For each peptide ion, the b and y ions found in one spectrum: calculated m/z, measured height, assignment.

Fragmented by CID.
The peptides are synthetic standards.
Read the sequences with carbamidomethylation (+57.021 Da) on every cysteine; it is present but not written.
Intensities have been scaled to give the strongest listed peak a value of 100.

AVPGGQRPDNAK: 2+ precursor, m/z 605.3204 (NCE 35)
332.193 | 3 = y3
520.268 | 100 = y10++
878.448 | 3 = b9
1039.528 | 4 = y10

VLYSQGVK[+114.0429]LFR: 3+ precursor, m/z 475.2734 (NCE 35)
213.160 | 12 = b2
322.187 | 3 = y2
339.208 | 4 = y4++
417.253 | 2 = y6++
435.271 | 3 = y3
524.799 | 10 = y8++
606.330 | 100 = y9++
648.335 | 1 = b6
662.872 | 9 = y10++
677.409 | 3 = y4
833.499 | 1 = y6

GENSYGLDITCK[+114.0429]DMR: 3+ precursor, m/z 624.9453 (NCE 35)
187.071 | 6 = b2
301.114 | 6 = b3
306.159 | 22 = y2
332.166 | 2 = y4++
388.146 | 7 = b4
412.181 | 6 = y5++
421.186 | 3 = y3
462.705 | 13 = y6++
519.247 | 15 = y7++
551.210 | 15 = b5
576.760 | 25 = y8++
608.231 | 8 = b6
633.302 | 4 = y9++
661.813 | 100 = y10++
663.324 | 9 = y4
721.315 | 3 = b7
726.825 | 2 = b12++
743.345 | 44 = y11++
784.338 | 9 = b13++
786.861 | 50 = y12++
823.355 | 11 = y5
836.342 | 16 = b8
843.882 | 99 = y13++
849.859 | 1 = b14++
908.404 | 1 = y14++
924.403 | 5 = y6
949.426 | 3 = b9
1037.487 | 2 = y7
1050.474 | 1 = b10

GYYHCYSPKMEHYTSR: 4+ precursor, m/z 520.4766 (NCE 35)
175.119 | 3 = y1
221.092 | 4 = b2
262.151 | 5 = y2
263.635 | 4 = y4++
332.164 | 4 = y5++
341.126 | 2 = b5++
351.171 | 2 = y8+++
363.199 | 17 = y3
383.522 | 5 = y9+++
384.155 | 3 = b3
386.168 | 1 = b9+++
396.685 | 1 = y6++
412.533 | 3 = y10+++
422.658 | 2 = b6++
429.848 | 1 = b10+++
462.206 | 10 = y7++
466.174 | 41 = b7++
466.887 | 6 = y11+++
472.862 | 4 = b11+++
514.700 | 39 = b8++
526.262 | 13 = y4
565.917 | 100 = y13+++
572.903 | 6 = b13+++
574.779 | 19 = y9++
578.748 | 2 = b9++
606.585 | 5 = b14+++
618.296 | 14 = y10++
620.271 | 69 = y14+++
635.596 | 2 = b15+++
644.268 | 5 = b10++
663.321 | 4 = y5
674.626 | 5 = y15+++
681.245 | 13 = b5
699.827 | 6 = y11++
708.789 | 7 = b11++
777.319 | 26 = b12++
779.842 | 12 = y12++
792.363 | 2 = y6
844.308 | 2 = b6
923.404 | 2 = y7
931.340 | 3 = b7

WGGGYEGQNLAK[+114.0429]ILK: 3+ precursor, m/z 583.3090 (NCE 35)
187.144 | 1 = y3++
244.108 | 9 = b2
260.197 | 13 = y2
301.130 | 3 = b3
308.213 | 2 = y4++
343.732 | 6 = y5++
358.151 | 3 = b4
373.281 | 20 = y3
400.274 | 13 = y6++
457.295 | 22 = y7++
521.214 | 13 = b5
549.835 | 47 = y9++
614.356 | 15 = y10++
615.419 | 44 = y4
650.257 | 10 = b6
686.456 | 100 = y5
688.323 | 10 = b12++
695.888 | 9 = y11++
707.278 | 5 = b7
724.399 | 41 = y12++
744.865 | 9 = b13++
752.910 | 55 = y13++
781.420 | 62 = y14++
799.540 | 16 = y6
801.407 | 11 = b14++
835.337 | 5 = b8
913.583 | 19 = y7
949.380 | 12 = b9
1062.464 | 2 = b10
1098.663 | 2 = y9
1133.501 | 3 = b11

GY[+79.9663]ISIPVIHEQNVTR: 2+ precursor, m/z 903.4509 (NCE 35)
276.167 | 1 = y2
301.058 | 6 = b2
414.142 | 9 = b3
442.223 | 1 = y7++
489.278 | 3 = y4
498.765 | 1 = y8++
501.174 | 7 = b4
596.825 | 22 = y10++
614.259 | 4 = b5
617.337 | 5 = y5
653.367 | 4 = y11++
659.316 | 1 = b11++
696.883 | 11 = y12++
711.311 | 1 = b6
716.337 | 1 = b12++
746.379 | 9 = y6
753.425 | 4 = y13++
810.380 | 4 = b7
816.395 | 2 = b14++
874.940 | 3 = y14++
883.438 | 19 = y7
923.464 | 2 = b8
996.522 | 8 = y8
1060.523 | 3 = b9
1095.591 | 2 = y9
1189.565 | 3 = b10
1192.643 | 100 = y10
1305.727 | 2 = y11
1317.624 | 2 = b11
1392.759 | 2 = y12
1530.735 | 2 = b13
1631.783 | 2 = b14

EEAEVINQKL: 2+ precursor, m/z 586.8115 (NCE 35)
259.092 | 6 = b2
260.197 | 12 = y2
330.130 | 4 = b3
357.729 | 6 = y6++
388.255 | 9 = y3
422.250 | 3 = y7++
457.769 | 9 = y8++
459.172 | 6 = b4
502.298 | 100 = y4
521.264 | 14 = b9++
522.290 | 22 = y9++
558.241 | 17 = b5
615.382 | 68 = y5
671.325 | 26 = b6
714.451 | 38 = y6
785.368 | 3 = b7
843.493 | 10 = y7
913.426 | 9 = b8
914.531 | 17 = y8